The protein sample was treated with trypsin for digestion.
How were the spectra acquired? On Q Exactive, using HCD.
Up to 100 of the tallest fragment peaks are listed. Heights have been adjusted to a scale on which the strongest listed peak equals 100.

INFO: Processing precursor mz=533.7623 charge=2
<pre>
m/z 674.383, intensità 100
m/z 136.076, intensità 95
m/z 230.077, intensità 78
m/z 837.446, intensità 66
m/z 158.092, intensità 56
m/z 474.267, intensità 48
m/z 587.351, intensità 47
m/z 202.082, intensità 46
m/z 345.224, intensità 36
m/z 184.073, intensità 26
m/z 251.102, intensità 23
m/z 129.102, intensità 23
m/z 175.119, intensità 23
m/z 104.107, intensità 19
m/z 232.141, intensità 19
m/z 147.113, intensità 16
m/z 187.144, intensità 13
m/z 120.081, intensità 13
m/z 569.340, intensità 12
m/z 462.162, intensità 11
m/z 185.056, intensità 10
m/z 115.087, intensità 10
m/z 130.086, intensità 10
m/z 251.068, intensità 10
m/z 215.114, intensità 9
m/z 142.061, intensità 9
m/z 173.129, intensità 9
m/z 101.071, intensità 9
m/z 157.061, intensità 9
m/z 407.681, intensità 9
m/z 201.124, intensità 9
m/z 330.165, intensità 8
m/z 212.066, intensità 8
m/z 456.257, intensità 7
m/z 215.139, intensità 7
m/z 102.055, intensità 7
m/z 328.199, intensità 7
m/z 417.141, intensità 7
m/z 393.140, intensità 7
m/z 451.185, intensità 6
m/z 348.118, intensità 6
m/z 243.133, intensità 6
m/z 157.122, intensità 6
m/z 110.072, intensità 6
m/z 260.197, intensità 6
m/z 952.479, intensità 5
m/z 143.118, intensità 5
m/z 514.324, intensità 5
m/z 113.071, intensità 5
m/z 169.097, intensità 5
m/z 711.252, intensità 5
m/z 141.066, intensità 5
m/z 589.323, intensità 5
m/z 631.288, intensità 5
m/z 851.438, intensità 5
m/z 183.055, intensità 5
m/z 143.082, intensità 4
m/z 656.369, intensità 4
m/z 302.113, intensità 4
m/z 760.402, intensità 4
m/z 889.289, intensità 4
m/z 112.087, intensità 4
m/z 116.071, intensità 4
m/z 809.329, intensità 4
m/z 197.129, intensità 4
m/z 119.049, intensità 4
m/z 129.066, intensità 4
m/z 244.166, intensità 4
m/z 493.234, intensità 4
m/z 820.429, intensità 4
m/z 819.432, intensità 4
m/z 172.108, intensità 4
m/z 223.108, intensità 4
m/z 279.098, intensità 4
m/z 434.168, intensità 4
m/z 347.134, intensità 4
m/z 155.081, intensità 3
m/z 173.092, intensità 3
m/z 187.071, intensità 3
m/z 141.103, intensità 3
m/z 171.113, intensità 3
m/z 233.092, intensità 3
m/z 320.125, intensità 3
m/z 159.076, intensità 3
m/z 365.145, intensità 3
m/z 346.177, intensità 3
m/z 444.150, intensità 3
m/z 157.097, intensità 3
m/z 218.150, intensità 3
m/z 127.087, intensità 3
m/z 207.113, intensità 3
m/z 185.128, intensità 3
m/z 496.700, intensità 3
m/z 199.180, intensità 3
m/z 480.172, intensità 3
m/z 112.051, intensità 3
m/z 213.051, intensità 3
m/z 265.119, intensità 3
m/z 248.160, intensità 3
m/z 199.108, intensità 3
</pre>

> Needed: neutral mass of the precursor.
1065.510 Da, found by subtracting 1.00728 from the m/z and multiplying the difference by 2.

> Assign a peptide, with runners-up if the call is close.
[Carbamidomethyl]-GDYSIEIGR
Estimated probability: 85%

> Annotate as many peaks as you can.
102.055 [immonium E] | 112.087 [immonium R-NH3] | 136.076 [immonium Y] | 143.118 [internal IG-CO] | 158.092 [y1-NH3+] | 171.113 [internal IG] | 173.129 [internal SI-CO] | 175.119 [y1+] | 201.124 [internal SI] | 202.082 [a2+] | 212.066 [b2-H2O+] | 215.114 [y2-NH3+] | 215.139 [internal IE-CO] | 223.108 [internal YS-CO] | 230.077 [b2+] | 232.141 [y2+] | 233.092 [internal YS-H2O] | 243.133 [internal IE] | 251.102 [internal YS] | 279.098 [internal DY] | 328.199 [y3-NH3+] | 330.165 [internal SIE] | 345.224 [y3+] | 365.145 [a3+] | 393.140 [b3+] | 456.257 [y4-H2O+] | 462.162 [b4-H2O+] | 474.267 [y4+] | 480.172 [b4+] | 569.340 [y5-H2O+] | 587.351 [y5+] | 656.369 [y6-H2O+] | 674.383 [y6+] | 819.432 [y7-H2O+] | 820.429 [y7-H2O+ isotope] | 837.446 [y7+] | 952.479 [y8+]

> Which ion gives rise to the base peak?
The ion at m/z 674.383 is y6+, corresponding to the last 6 residues (SIEIGR), charge 1+.